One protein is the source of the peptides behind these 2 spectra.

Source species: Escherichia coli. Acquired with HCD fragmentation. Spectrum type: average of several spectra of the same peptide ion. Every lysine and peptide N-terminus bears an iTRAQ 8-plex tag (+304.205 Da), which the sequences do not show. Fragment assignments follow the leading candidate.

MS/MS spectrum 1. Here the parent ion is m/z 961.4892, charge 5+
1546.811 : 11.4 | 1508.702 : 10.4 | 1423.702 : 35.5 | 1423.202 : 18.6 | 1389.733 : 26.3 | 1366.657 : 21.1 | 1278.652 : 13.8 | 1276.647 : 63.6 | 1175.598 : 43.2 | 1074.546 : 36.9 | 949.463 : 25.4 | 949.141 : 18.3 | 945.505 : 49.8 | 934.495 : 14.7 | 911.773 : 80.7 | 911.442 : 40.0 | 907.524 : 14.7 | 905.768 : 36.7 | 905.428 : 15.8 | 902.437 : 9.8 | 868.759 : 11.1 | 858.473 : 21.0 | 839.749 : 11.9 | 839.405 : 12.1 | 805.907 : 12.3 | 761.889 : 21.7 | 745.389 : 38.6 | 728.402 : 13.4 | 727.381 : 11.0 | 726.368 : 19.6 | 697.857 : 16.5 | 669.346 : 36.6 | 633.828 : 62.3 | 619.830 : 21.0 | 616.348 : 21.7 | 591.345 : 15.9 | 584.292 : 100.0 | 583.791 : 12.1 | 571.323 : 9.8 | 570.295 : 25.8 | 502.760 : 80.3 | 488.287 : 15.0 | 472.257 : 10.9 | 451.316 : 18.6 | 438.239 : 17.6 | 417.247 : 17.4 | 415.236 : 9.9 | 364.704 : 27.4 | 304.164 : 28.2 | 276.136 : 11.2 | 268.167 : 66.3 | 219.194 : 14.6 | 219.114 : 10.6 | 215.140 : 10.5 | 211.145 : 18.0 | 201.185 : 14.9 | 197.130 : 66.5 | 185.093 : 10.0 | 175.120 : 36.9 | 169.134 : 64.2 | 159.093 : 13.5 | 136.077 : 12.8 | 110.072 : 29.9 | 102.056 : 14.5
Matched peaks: y1 +R at 175.120, y2 +E at 304.164, y3 +I at 417.247, y4 +A at 488.287, y5 +Q at 616.348, y6 +E at 745.389, y7 +I at 858.473, y8 +S at 945.505, y9 +E at 1074.546, y10 +T at 1175.598, y11 +T at 1276.647, y12 +L at 1389.733, b4 at 591.345, b5 +H at 728.402, b5++ at 364.704, b6++ +F at 438.239, b7++ +E at 502.760, b8++ +Y at 584.292, b9++ +V at 633.828, b10++ +A at 669.346, b11++ +G at 697.857, b12++ +G at 726.368, b13++ +A at 761.889, y6-H2O at 727.381, internal PV-CO at 169.134, internal PV at 197.130, internal IP at 211.145, internal LT at 215.140, internal AF at 219.114, internal PVA at 268.167, internal AFG at 276.136, internal PVAF at 415.236, internal PVAFG at 472.257, internal PVAFGV at 571.323, imm. E at 102.056, imm. H at 110.072, imm. Y at 136.077
Ranked matches:
* GGTAHFEYVAGGASNGLAHVAQDSEIPVAFGVLTTESIEQAIER (confidence 99%)

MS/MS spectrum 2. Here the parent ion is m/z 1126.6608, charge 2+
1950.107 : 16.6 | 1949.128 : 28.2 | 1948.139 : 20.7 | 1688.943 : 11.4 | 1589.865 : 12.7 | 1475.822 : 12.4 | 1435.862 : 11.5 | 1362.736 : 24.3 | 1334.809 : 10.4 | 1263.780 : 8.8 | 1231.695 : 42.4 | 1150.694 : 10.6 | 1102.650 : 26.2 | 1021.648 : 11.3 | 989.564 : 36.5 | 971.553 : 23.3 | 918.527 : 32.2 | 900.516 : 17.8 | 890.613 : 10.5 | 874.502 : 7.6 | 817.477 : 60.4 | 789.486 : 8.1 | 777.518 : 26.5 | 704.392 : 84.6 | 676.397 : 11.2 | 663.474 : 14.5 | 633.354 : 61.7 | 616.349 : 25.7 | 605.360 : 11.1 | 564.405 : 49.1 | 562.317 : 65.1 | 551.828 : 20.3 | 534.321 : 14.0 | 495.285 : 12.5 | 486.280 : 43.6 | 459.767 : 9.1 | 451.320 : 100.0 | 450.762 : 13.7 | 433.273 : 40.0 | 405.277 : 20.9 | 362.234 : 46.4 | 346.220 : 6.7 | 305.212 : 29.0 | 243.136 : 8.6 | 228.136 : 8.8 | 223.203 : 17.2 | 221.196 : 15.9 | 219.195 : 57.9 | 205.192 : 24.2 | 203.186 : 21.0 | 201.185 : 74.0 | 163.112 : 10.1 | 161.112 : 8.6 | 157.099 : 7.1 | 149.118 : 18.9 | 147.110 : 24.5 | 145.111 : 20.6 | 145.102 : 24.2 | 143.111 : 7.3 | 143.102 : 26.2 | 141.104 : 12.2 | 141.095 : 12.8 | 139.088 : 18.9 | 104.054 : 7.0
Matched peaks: y1 +K at 451.320, y2 +L at 564.405, y3 +V at 663.474, y4 +N at 777.518, y5 +I at 890.613, y6 +M at 1021.648, y7 +E at 1150.694, y8 +L at 1263.780, y9 +A at 1334.809, y10 +T at 1435.862, b1 +G at 362.234, b2 +A at 433.273, b3 +E at 562.317, b4 +A at 633.354, b5 +A at 704.392, b6 +L at 817.477, b7 +T at 918.527, b8 +A at 989.564, b9 +L at 1102.650, b10 +E at 1231.695, b11 +M at 1362.736, b12 +I at 1475.822, b13 +N at 1589.865, b14 +V at 1688.943, b7-H2O at 900.516, b8-H2O at 971.553, a2 at 405.277, a3 at 534.321, a4 at 605.360, a5 at 676.397, a6 at 789.486, internal IN at 228.136, internal LE at 243.136, imm. M at 104.054, cleaved tag at 305.212
Ranked matches:
* GAEAALTALEMINVLK (confidence 99%)

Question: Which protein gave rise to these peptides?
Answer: 6,7-dimethyl-8-ribityllumazine synthase (ribE, P61714).

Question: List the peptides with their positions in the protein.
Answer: GGTAHFEYVAGGASNGLAHVAQDSEIPVAFGVLTTESIEQAIER (85-128), GAEAALTALEMINVLK (137-152).

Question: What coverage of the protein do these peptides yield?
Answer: Covered: 60 of 156 residues = 38%.